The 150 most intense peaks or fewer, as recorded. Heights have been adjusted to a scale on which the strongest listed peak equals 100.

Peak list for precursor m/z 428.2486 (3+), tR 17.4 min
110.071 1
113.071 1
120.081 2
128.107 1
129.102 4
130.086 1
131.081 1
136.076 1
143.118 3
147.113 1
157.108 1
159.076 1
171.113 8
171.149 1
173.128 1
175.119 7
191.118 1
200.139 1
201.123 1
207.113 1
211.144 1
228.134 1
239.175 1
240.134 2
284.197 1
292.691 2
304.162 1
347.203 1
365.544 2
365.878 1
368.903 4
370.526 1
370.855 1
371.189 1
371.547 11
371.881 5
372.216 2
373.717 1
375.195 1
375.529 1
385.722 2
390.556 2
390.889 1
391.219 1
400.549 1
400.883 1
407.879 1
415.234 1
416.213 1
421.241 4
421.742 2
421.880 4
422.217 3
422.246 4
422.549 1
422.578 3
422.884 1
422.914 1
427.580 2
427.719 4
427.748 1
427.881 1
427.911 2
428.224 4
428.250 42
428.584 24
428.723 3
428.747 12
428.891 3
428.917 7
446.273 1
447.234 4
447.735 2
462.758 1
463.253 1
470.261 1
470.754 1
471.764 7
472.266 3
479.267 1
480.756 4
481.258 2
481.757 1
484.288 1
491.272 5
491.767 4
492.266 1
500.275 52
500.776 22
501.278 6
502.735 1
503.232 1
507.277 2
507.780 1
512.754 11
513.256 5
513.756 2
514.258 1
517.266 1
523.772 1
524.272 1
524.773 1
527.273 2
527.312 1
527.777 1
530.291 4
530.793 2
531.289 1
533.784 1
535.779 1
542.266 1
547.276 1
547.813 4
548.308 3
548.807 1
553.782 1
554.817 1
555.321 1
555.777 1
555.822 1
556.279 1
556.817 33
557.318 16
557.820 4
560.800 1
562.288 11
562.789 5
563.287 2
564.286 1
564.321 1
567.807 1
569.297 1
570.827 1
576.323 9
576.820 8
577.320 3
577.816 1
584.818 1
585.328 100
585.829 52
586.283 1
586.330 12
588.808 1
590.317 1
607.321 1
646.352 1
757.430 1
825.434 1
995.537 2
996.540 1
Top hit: LGLGTAGERPRR (99%)
Mods: none
Calculated mass: 1281.7266 Da
Error: -2.0 ppm
Intensity explained: 72%
Observed mass: 1281.724 Da
Residues the ladder does not order: G7-E8, R9-R11
Fragment ions: 131.081 int(GT-CO); 143.118 a2; 157.108 y1-H2O; 159.076 int(GT); 171.113 b2; 175.119 y1; 228.134 int(GLG); 284.197 b3; 292.691 y4 2+; 371.547 y10 3+; 371.881 y10 3+ 13C; 372.216 y10 3+ 13C2; 385.722 y6 2+; 390.556 y11 3+; 390.889 y11 3+ 13C; 421.241 y7 2+; 421.742 y7 2+ 13C; 422.246 parent-H2O 3+; 422.578 parent-H2O 3+ 13C; 422.914 parent-H2O 3+ 13C2; 428.250 parent 3+; 428.584 parent 3+ 13C; 462.758 y8-H2O 2+; 463.253 y8-NH3 2+; 471.764 y8 2+; 472.266 y8 2+ 13C; 491.272 y9-H2O 2+; 491.767 y9-NH3 2+; 492.266 y9-NH3 2+ 13C; 500.275 y9 2+; 500.776 y9 2+ 13C; 501.278 y9 2+ 13C2; 547.813 y10-H2O 2+; 554.817 b11 2+; 556.817 y10 2+; 557.318 y10 2+ 13C; 557.820 y10 2+ 13C2; 576.323 y11-H2O 2+; 576.820 y11-H2O 2+ 13C; 577.320 y11-H2O 2+ 13C2; 585.328 y11 2+; 585.829 y11 2+ 13C; 586.330 y11 2+ 13C2

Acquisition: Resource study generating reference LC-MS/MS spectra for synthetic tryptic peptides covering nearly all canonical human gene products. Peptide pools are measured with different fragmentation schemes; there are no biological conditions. Sample details: run type: standard. Note that fragmentation was by HCD. The peptides are synthetic standards.